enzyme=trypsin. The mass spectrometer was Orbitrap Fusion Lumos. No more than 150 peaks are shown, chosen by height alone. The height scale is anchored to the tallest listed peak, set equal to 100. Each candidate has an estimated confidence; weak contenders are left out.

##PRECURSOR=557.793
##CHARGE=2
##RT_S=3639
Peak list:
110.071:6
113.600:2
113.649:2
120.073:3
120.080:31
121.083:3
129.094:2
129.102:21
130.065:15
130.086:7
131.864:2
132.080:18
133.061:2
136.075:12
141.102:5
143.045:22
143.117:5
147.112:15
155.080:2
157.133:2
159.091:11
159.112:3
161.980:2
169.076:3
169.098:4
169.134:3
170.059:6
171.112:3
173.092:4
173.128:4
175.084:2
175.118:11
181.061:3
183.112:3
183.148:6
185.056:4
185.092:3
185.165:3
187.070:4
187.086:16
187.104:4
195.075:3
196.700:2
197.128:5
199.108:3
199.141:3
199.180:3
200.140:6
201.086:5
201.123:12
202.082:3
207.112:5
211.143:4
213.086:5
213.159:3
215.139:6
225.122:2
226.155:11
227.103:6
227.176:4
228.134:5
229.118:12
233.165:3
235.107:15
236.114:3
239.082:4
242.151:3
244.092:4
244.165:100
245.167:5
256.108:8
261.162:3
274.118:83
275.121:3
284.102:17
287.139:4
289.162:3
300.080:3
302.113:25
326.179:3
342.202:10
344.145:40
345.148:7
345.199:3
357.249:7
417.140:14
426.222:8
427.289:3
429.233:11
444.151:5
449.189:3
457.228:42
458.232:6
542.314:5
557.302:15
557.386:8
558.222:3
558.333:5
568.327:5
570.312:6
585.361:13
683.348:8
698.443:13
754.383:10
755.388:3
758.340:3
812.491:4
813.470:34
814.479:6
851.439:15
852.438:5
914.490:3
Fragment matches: 129.102 y1-H2O, 130.086 y1-NH3, 147.112 y1, 159.091 immonium W, 226.155 y2-H2O, 244.165 y2, 245.167 y2 13C, 274.118 a2, 275.121 a2 13C, 284.102 b2-H2O, 302.113 b2, 342.202 internal IDL, 344.145 internal N(deam)ID, 345.148 internal N(deam)ID 13C, 357.249 y3, 417.140 b3, 457.228 internal N(deam)IDL, 458.232 internal N(deam)IDL 13C, 568.327 y5-NH3, 585.361 y5, 698.443 y6, 758.340 b6, 813.470 y7, 814.479 y7 13C
Plausible peptides:
  DWN(deam)IDLIPK, very strong
Formula: C52H79N11O16; Theoretical neutral mass: 1113.5706 Da; Explained intensity: 50%; Cleavages seen: 6 of 8; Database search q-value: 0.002; Precursor neutral mass: 1113.571 Da; Order not fixed by the main ion series: D1-W2, D5-L6